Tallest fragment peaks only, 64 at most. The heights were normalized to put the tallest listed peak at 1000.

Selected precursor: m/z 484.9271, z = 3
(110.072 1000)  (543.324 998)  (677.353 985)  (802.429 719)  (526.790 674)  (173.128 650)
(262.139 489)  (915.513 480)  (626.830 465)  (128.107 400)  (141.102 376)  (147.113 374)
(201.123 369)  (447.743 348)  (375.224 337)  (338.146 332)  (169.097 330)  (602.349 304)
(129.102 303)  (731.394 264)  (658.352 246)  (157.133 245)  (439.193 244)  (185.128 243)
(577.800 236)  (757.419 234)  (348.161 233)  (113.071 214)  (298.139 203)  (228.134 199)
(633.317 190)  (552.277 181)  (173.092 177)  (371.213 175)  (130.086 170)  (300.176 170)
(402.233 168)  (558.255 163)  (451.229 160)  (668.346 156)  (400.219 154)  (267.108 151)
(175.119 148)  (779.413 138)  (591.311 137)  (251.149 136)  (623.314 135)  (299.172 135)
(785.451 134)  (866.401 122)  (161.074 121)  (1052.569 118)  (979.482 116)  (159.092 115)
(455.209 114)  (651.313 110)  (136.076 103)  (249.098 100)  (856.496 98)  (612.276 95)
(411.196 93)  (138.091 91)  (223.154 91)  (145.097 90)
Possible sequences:
- VTAEHLAEGGILDK, 0.99
Elemental formula: C63H105N17O22; Calculated mass: 1451.7620 Da; Precursor mass error: -1.7 ppm; Share of listed intensity explained: 60%; Backbone bonds with an ion: 11 of 13; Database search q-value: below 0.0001; From protein: Sulfate ABC transporter, periplasmic sulfate-binding protein (Pden_1798, A1B301); Residues: 314-327; Species: Paracoccus denitrificans; Neutral mass: 1451.759 Da
Matched peaks: 147.113 is y1, 262.139 is y2, 375.224 is y3, 602.349 is y6, 731.394 is y7, 802.429 is y8, 915.513 is y9, 1052.569 is y10, 526.790 is y10²⁺, 591.311 is y11²⁺, 626.830 is y12²⁺, 677.353 is y13²⁺, 201.123 is b2, 129.102 is y1-H2O, 130.086 is y1-NH3, 668.346 is y13-H2O²⁺, 173.128 is a2, 145.097 is internal TA-CO, 157.133 is internal LA-CO, 173.092 is internal TA, 185.128 is internal LA, 223.154 is internal HL-CO, 228.134 is internal GGI, 249.098 is internal EH-H2O, 251.149 is internal HL, 267.108 is internal EH, 338.146 is internal AEH, 439.193 is internal TAEH, 451.229 is internal AEHL, 110.072 is immonium H

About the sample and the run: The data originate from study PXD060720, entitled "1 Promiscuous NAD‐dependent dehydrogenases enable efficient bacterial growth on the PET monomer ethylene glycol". Sample: Paracoccus denitrificans SD1. Recorded for this sample: material: cells. The digesting enzyme was trypsin. Setup: Orbitrap Exploris 480, HCD.